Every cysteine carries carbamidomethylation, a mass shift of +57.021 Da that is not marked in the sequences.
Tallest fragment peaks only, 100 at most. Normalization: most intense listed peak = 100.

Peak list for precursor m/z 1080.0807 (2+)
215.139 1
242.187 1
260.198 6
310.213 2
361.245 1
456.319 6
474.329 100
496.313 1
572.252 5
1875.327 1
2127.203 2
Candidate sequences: {"AVFLMSNFKLTDNGFLTLK": "60%"}
Fragment ions: internal-LT = 215.139, y2-H2O = 242.187, y2 = 260.198, y3 = 361.245, y4-H2O = 456.319, y4 = 474.329

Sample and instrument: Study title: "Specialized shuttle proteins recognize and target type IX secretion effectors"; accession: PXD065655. Biological source: Flavobacterium johnsoniae. Experimental condition: strain: CJ1827 (streptomycin-resistant derivative of ATCC 17061); material: cell lysate; medium: Casitone Yeast Extract (CYE); extract: anti-GFP co-immunoprecipitation after DSSO cross-linking. Protease used: trypsin. Analysis was carried out on Q Exactive Plus. Charge deconvolution was applied to those fragments whose charge was readable.